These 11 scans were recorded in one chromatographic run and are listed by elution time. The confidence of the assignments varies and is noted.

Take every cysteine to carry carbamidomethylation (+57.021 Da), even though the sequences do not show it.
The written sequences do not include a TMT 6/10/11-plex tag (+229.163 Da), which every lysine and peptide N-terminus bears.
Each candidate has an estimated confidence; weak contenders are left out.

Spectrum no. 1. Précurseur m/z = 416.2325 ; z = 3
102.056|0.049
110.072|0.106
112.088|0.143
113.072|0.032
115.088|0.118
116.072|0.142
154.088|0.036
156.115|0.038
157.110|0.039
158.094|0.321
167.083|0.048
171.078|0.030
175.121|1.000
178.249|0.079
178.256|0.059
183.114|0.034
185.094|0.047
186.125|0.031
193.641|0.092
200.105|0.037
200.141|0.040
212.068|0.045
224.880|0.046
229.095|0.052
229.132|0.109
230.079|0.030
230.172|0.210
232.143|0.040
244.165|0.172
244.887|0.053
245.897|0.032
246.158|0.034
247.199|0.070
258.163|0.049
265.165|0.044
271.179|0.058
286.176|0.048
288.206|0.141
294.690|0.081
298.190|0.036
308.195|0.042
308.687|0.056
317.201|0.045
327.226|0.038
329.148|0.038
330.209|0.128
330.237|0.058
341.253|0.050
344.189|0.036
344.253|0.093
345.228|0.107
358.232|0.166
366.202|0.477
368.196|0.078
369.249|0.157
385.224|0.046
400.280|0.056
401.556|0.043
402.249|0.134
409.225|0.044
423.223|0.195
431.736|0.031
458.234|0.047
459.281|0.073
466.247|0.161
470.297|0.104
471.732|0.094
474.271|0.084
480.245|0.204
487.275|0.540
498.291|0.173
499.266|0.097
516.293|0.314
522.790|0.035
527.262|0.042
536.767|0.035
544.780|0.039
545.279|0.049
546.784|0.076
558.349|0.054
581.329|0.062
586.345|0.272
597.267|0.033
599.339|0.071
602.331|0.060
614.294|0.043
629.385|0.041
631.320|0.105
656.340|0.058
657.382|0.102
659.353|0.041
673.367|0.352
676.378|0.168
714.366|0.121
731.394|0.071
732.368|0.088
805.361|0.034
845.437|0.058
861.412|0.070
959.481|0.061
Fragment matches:
- y1, 175.121
- b4++, 366.202
- y1-NH3, 158.094
- y4, 516.293
- intact tag, 230.172
- b6++, 480.245
- b5++, 423.223
- b2-NH3, 498.291
- immonium R-NH3, 112.088
- y2, 288.206
- y3, 402.249
- b4-NH3, 714.366
- y5, 631.320
- y4-NH3, 499.266
- b6-NH3++, 471.732
- b1++, 193.641
- y6, 732.368
- b3-NH3, 599.339
- b4, 731.394
- y7, 861.412
- b6, 959.481
- b5, 845.437
- y2-NH3, 271.179
- b3++, 308.687
- internal-NN, 229.095
- immonium E, 102.056
- b2++, 258.163
- y3-NH3, 385.224
- y5-NH3, 614.294
- y1-H2O, 157.110
- internal-DN, 230.079
Putative peptide: RETDNNLR 0.99
Modifications: only the fixed ones
Organism: Desulfitobacterium hafniense

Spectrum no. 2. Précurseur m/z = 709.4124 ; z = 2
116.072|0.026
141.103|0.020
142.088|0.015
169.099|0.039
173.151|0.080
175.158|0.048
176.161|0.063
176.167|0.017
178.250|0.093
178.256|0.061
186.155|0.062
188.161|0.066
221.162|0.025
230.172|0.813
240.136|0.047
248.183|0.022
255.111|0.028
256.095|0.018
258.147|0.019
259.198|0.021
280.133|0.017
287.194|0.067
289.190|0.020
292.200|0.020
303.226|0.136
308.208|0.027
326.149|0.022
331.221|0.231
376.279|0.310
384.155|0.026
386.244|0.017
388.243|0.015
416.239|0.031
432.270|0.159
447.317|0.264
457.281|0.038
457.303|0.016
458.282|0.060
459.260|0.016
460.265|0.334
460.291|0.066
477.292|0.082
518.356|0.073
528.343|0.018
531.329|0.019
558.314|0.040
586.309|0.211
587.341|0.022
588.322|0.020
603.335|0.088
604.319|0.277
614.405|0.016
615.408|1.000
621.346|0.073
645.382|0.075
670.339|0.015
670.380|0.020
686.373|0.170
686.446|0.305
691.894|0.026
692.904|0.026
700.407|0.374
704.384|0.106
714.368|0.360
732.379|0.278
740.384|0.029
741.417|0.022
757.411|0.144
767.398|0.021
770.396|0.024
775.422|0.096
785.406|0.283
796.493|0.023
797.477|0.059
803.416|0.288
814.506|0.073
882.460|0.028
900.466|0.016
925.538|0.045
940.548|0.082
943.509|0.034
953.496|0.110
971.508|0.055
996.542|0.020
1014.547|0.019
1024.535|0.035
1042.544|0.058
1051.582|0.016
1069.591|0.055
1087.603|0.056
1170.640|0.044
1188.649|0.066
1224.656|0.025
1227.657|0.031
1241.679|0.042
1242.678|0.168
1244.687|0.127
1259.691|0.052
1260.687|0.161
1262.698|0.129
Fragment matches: -
Putative peptide: none found

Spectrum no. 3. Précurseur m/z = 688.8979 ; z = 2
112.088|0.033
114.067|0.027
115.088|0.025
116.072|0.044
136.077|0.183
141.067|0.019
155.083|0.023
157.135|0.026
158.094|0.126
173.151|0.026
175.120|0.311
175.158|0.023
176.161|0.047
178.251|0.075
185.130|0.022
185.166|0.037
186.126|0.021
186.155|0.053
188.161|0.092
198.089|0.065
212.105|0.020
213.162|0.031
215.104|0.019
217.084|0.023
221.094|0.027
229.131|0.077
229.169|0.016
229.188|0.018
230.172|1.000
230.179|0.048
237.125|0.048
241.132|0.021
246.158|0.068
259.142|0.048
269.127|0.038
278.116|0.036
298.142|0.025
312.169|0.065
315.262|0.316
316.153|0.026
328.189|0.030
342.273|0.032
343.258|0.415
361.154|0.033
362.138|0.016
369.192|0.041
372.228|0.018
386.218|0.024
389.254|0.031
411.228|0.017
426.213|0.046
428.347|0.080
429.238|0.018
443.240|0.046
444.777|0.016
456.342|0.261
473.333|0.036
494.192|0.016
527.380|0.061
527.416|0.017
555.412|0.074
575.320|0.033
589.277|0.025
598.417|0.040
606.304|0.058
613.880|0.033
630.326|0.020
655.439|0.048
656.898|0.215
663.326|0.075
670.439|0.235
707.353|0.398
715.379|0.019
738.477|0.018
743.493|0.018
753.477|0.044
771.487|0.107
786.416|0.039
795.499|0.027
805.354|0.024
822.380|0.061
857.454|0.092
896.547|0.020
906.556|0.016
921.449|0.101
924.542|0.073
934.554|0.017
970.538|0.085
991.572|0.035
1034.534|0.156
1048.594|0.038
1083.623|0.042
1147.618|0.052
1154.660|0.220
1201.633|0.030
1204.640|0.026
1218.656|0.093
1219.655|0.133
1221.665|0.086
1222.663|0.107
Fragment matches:
- intact tag, 230.172
- b1, 343.258
- a1, 315.262
- y1, 175.120
- b2, 456.342
- p-CH4SO++, 656.898
- y10, 1034.534
- y1-NH3, 158.094
- y9, 921.449
- y9-CH4SO, 857.454
- b8-H2O, 970.538
- a2, 428.347
- b8-CH4SO, 924.542
- b3, 527.380
- y2-NH3, 259.142
- b5, 655.439
- b9-H2O, 1083.623
- b4, 598.417
- y8-CH4SO, 786.416
- y5, 575.320
- immonium R-NH3, 112.088
- y3, 389.254
- b7-CH4SO, 795.499
- y7-CH4SO, 715.379
- y3-NH3, 372.228
- b6-CH4SO, 738.477
Putative peptide: LIAAGM(+15.99)GELTR 0.99
Modifications: oxidation on M6
Organism: Desulfitobacterium hafniense

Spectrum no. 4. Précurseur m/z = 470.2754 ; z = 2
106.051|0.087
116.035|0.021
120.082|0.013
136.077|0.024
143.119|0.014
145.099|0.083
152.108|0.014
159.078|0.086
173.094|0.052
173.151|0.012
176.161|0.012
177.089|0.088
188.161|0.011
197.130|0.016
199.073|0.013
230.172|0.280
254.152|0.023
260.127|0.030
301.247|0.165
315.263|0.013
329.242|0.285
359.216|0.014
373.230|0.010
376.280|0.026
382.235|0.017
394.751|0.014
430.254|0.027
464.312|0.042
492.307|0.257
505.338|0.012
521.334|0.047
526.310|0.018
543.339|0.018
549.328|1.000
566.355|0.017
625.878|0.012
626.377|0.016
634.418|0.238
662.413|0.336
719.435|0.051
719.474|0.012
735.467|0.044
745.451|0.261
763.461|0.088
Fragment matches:
- b3, 549.328
- b4, 662.413
- b1, 329.242
- intact tag, 230.172
- b5-H2O, 745.451
- b2, 492.307
- a4, 634.418
- a1, 301.247
- y2, 177.089
- b5, 763.461
- y1, 106.051
- y2-H2O, 159.078
- internal-TA-CO, 145.099
- internal-TA, 173.094
- a3, 521.334
- a5, 735.467
- a2, 464.312
- y3-H2O, 260.127
- immonium Y, 136.077
Putative peptide: VYGLTAS 0.99
Modifications: only the fixed ones
Organism: Desulfitobacterium hafniense

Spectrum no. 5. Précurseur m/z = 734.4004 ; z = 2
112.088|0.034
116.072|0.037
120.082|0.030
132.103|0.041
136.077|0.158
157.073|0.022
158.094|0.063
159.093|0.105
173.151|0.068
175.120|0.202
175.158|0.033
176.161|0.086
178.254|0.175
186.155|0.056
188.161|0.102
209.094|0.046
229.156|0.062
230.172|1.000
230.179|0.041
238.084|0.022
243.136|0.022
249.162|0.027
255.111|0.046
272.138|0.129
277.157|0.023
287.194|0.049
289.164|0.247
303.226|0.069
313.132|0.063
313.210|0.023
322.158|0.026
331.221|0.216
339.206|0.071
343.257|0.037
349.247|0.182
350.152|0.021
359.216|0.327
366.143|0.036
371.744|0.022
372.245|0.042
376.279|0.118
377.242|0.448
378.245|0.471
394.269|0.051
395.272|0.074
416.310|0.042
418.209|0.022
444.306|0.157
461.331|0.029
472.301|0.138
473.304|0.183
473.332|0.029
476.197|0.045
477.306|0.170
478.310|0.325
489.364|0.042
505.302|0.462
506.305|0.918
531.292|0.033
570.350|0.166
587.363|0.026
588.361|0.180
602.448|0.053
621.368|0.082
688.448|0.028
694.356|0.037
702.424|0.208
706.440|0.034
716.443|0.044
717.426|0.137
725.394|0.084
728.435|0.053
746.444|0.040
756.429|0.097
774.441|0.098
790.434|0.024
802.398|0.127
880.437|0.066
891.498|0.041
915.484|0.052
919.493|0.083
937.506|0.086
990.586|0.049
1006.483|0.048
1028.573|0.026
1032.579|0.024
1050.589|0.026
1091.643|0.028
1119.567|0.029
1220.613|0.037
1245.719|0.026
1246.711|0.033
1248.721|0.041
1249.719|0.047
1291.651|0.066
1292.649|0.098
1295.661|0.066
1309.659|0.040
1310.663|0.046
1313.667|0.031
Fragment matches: -
Putative peptide: unidentified

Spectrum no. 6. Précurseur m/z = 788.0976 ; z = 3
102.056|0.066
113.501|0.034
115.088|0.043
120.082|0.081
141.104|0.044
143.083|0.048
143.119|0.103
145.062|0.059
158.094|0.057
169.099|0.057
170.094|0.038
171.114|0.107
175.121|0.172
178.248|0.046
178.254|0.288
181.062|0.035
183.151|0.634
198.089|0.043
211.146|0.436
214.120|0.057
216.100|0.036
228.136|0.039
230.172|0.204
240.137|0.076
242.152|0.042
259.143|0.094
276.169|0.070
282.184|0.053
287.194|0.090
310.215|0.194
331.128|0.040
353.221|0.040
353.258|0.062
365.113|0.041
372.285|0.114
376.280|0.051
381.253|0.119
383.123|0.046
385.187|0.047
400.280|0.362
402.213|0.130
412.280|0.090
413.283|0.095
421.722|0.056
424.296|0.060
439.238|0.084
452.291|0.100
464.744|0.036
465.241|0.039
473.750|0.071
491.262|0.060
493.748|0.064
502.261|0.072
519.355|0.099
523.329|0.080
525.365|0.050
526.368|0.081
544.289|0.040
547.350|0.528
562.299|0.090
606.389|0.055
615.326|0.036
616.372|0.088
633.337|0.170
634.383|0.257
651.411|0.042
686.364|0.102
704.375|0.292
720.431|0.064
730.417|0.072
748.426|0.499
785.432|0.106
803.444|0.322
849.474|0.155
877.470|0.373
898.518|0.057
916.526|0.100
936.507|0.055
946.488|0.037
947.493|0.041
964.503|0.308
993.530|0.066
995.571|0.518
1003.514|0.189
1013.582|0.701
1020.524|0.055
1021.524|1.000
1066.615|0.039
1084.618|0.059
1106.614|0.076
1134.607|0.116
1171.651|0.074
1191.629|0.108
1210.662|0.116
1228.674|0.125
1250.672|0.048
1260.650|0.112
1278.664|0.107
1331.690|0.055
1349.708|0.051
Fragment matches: -
Putative peptide: unassigned

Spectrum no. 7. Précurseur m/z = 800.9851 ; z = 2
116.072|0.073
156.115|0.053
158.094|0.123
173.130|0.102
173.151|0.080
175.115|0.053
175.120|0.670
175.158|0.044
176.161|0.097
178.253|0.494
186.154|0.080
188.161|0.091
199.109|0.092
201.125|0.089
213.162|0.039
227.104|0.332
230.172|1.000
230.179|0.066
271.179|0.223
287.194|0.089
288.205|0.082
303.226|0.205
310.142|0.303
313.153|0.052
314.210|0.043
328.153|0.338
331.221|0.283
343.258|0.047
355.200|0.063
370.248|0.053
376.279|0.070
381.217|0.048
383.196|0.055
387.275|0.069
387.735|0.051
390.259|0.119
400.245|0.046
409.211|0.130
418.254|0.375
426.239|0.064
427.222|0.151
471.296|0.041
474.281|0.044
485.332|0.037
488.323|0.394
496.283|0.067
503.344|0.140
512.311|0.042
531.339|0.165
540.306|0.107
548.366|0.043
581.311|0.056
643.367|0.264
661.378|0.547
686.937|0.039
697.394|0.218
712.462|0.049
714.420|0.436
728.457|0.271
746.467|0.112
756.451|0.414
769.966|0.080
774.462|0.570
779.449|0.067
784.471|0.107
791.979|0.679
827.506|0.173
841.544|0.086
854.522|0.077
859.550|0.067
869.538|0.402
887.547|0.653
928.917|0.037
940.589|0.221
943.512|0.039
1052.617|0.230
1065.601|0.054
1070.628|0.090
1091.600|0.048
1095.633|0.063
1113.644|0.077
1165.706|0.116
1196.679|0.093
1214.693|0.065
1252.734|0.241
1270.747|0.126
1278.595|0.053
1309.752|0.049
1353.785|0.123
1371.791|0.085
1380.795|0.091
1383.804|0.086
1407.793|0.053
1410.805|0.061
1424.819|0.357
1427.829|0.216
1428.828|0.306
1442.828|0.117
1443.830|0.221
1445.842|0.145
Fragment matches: -
Putative peptide: no confident match

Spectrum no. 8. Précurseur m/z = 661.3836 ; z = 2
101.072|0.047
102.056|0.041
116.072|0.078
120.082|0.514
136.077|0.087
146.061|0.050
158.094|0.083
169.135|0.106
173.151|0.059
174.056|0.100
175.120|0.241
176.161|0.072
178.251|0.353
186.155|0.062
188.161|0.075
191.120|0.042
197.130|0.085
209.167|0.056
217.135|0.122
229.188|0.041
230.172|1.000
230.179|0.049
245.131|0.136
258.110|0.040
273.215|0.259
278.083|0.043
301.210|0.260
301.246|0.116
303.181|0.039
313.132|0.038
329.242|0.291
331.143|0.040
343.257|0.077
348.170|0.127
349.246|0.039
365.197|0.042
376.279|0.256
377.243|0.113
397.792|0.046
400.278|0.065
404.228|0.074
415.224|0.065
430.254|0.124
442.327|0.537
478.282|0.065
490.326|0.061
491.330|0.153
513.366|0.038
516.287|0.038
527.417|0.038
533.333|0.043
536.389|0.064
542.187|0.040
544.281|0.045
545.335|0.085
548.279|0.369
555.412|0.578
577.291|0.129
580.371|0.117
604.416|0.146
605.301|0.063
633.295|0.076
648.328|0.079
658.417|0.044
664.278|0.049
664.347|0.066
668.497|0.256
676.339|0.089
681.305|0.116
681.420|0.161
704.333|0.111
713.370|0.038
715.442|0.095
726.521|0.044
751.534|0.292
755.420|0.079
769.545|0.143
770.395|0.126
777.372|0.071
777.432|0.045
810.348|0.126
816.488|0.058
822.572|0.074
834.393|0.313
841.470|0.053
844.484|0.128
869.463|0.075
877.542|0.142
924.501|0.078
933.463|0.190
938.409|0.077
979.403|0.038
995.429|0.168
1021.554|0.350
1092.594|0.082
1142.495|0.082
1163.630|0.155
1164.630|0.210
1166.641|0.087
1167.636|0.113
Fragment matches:
- intact tag, 230.172
- immonium F, 120.082
- y8, 1021.554
- b1, 301.210
- a1, 273.215
- y1, 175.120
- b6, 844.484
- y2-NH3, 348.170
- b5, 715.442
- b3, 545.335
- y1-NH3, 158.094
- y7, 924.501
- y5, 664.347
- y3, 478.282
- a6, 816.488
- y6, 777.432
- b4, 658.417
- y2, 365.197
- immonium E, 102.056
Putative peptide: APFIGEIW(+3.99)R 0.90
Modifications: oxidation to kynurenine on W8
Organism: Desulfitobacterium hafniense

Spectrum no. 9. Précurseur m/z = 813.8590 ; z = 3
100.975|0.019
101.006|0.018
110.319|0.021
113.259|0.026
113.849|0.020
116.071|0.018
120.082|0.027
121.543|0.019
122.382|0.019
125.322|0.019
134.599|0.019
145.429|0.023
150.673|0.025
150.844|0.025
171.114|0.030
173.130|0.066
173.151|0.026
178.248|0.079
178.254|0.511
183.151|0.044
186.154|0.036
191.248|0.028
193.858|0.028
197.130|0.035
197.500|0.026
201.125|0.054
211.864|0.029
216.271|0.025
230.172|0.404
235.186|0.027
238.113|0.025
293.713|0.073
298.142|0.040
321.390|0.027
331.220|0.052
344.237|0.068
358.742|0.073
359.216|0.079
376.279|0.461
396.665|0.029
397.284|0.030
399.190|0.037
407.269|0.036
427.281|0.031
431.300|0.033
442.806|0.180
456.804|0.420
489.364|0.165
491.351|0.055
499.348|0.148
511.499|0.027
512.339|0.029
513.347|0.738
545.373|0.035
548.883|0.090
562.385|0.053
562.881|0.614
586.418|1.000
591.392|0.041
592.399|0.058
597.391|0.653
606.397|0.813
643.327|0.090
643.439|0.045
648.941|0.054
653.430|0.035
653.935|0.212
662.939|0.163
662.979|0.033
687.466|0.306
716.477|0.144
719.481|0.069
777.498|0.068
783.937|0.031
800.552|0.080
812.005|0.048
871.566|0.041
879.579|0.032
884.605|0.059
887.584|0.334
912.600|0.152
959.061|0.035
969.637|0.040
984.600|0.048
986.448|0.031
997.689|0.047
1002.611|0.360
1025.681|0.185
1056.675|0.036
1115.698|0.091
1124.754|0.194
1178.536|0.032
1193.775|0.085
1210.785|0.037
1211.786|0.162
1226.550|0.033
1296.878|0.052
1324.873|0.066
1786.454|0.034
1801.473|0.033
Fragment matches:
- y3, 586.418
- b7++, 606.397
- b5++, 513.347
- b7-H2O++, 597.391
- b6++, 562.881
- y1, 376.279
- b4++, 456.804
- intact tag, 230.172
- y7, 1002.611
- y6, 887.584
- y4, 687.466
- b8-H2O++, 653.935
- b6, 1124.754
- b5, 1025.681
- y2, 489.364
- b8++, 662.939
- b7, 1211.786
- b4, 912.600
- b2, 716.477
- y8, 1115.698
- b7-H2O, 1193.775
- y5, 800.552
- b1, 359.216
- b2++, 358.742
- y3++, 293.713
- b9++, 719.481
- y4++, 344.237
- b8, 1324.873
- internal-SL-CO, 173.130
- a4, 884.605
- internal-SL, 201.125
- a8, 1296.878
- a1, 331.220
- b11-NH3++, 812.005
- y7-H2O, 984.600
- a5, 997.689
- b3++, 407.269
- internal-PV, 197.130
Putative peptide: EKPVLVSLIN(+0.98)SLTPLK 0.90
Modifications: deamidation on N10
Organism: Desulfitobacterium hafniense

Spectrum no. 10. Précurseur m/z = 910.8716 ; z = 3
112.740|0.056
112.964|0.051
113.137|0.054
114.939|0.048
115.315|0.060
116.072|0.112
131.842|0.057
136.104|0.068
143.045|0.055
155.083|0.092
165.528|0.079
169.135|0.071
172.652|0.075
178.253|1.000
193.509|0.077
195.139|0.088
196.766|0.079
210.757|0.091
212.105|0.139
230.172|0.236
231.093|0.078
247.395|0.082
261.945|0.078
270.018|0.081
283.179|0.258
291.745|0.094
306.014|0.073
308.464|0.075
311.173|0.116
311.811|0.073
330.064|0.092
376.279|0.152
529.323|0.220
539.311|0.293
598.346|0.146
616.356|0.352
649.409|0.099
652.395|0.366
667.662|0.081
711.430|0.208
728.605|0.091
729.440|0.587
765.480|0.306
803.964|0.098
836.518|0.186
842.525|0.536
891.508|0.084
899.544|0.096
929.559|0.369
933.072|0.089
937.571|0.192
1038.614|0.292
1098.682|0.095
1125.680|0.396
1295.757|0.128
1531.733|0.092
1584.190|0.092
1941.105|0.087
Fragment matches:
- b5, 729.440
- b6, 842.525
- b9, 1125.680
- b7, 929.559
- y3, 652.395
- b4, 616.356
- y4, 765.480
- y2, 539.311
- y7, 1038.614
- intact tag, 230.172
- b3, 529.323
- b5-H2O, 711.430
- y6, 937.571
- y5, 836.518
- y1, 376.279
- b4-H2O, 598.346
- internal-PGG, 212.105
- y10, 1295.757
- internal-VPGG, 311.173
- internal-PG, 155.083
Putative peptide: EVASLISPVPGGVGSLTTALIM(+31.99)K 0.90
Modifications: dioxidation on M22
Organism: Desulfitobacterium hafniense

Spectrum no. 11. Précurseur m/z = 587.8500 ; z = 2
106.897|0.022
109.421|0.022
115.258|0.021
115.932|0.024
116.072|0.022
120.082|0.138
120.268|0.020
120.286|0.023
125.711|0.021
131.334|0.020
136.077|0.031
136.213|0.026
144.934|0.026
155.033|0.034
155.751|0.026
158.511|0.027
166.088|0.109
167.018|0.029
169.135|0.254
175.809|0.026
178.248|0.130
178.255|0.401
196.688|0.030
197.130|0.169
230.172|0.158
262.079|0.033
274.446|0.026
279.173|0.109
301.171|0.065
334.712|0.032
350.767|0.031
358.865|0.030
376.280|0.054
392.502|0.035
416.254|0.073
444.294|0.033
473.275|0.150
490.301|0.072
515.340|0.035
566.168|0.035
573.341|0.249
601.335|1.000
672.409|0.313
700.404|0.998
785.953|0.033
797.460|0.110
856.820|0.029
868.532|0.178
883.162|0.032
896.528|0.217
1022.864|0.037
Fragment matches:
- b3, 601.335
- b4, 700.404
- a4, 672.409
- internal-VP-CO, 169.135
- a3, 573.341
- b6, 896.528
- a6, 868.532
- internal-VP, 197.130
- intact tag, 230.172
- b2, 473.275
- immonium F, 120.082
- b5, 797.460
- y1, 166.088
- y2, 279.173
- b1, 416.254
Putative peptide: WGQVPVLF 0.99
Modifications: only the fixed ones
Organism: Desulfitobacterium hafniense

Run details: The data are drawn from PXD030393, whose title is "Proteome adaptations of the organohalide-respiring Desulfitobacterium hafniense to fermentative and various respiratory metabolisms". Biological source: Desulfitobacterium hafniense DCB-2. Conditions of this sample: strain: DCB-2; material: cells; extract: OFF-Gel peptide fraction; fraction: 07. Proteins were subjected to digestion with trypsin. MS2 spectra: HCD, acquired on Orbitrap Fusion Lumos.